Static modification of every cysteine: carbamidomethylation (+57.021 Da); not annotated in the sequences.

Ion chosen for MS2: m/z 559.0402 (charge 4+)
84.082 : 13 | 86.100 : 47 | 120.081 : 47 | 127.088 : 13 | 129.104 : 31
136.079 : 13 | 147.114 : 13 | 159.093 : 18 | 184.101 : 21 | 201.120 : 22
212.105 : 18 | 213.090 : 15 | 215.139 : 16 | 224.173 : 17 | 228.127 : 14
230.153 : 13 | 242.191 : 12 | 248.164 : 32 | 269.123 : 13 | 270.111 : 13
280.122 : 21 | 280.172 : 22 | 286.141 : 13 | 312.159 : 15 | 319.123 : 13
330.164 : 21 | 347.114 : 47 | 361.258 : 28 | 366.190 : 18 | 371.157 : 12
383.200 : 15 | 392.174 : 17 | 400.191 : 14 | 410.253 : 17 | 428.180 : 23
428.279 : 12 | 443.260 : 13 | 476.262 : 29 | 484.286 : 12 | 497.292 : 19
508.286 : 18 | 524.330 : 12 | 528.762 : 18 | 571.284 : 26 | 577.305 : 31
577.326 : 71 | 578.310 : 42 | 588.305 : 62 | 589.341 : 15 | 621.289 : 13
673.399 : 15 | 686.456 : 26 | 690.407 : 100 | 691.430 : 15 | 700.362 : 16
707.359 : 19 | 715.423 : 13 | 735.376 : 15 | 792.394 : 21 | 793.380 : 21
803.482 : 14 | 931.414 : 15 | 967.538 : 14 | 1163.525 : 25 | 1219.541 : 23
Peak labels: 84.082 [immonium K-NH3], 86.100 [immonium L/I], 120.081 [immonium F], 129.104 [y1-H2O], 147.114 [y1], 159.093 [immonium W], 224.173 [b2-H2O], 230.153 [y2-H2O], 242.191 [b2], 248.164 [y2], 270.111 [int(GPD)], 286.141 [b4-NH3++], 371.157 [int(PDGT)], 410.253 [b3-H2O], 428.180 [int(PDGTG)], 476.262 [y4], 571.284 [b4-NH3], 577.326 [y5], 578.310 [y11-NH3++], 588.305 [b4], 690.407 [y6], 735.376 [b5], 792.394 [b6], 803.482 [y7], 1219.541 [b11]
Assignment: KIWCFGPDGTGPNILTDITK (confidence 99%)
Calculated mass: 2232.1249 Da; Precursor error: +3.0 ppm; Intensity explained: 50%; Bonds covered: 11 of 19; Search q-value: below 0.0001

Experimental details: The sample material stems from Homo sapiens. Conditions of this sample: material: induced pluripotent stem cells; strain: 32R1-P32. Digestion of the proteins employed trypsin. MS instrument: TripleTOF 5600.